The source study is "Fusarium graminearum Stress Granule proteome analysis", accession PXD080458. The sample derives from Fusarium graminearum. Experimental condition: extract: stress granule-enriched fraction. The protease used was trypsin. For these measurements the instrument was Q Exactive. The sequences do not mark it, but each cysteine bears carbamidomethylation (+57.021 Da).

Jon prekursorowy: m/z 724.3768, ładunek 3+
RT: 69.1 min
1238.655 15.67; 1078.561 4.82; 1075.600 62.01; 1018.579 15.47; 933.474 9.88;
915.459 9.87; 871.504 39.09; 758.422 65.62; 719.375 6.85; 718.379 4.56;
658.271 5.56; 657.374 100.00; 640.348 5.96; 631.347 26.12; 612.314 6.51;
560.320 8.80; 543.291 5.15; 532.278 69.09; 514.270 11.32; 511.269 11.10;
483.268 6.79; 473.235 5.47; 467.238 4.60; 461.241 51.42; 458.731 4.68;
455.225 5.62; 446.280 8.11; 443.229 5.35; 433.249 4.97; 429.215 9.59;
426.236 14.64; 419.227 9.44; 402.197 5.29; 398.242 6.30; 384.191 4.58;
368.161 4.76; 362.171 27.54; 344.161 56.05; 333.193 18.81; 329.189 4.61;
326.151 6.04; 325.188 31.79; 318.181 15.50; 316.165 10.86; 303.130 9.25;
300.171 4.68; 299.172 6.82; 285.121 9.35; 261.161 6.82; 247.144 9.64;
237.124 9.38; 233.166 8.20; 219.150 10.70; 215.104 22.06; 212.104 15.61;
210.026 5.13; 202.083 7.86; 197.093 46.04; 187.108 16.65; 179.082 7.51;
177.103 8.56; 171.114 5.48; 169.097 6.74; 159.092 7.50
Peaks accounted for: {"159.092": "immonium W", "171.114": "int. VA", "187.108": "a2+", "197.093": "b2-H2O+", "202.083": "int. SN", "212.104": "int. PN", "215.104": "b2+", "219.150": "int. FV-CO", "233.166": "int. FL-CO", "247.144": "int. FV", "261.161": "int. FL", "285.121": "int. SNT-H2O", "300.171": "int. LW", "303.130": "int. SNT", "316.165": "y2-NH3+", "318.181": "int. FVA", "325.188": "int. PNL", "329.189": "y5++", "333.193": "y2+", "344.161": "b3-H2O+", "362.171": "b3+", "368.161": "int. YGF", "402.197": "int. VSNT", "419.227": "int. TFVA", "426.236": "int. LTPN", "433.249": "a4+", "443.229": "b4-H2O+", "446.280": "y3+", "461.241": "b4+", "511.269": "int. PNLW", "514.270": "b5-H2O+", "532.278": "b5+", "543.291": "y4-NH3+", "560.320": "y4+", "631.347": "b6+", "640.348": "y5-NH3+", "657.374": "y5+", "718.379": "b7+", "758.422": "y6+", "871.504": "y7+", "915.459": "b9-H2O+", "933.474": "b9+", "1018.579": "y8+", "1075.600": "y9+", "1238.655": "y10+"}
Candidates, best first:
1. [+42.0106]-ATFVAVSNTYGFLTPNLWK (good)
Modifications: acetylation on the N-terminus | Elemental formula: C104H151N23O28 | Calculated mass: 2170.1099 Da | Share of listed intensity explained: 88% | Backbone bonds with an ion: 15 of 18 | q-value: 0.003 | Neutral mass: 2170.109 Da | Stretches of unproven order: A1-T2, N8-T9, W18-K19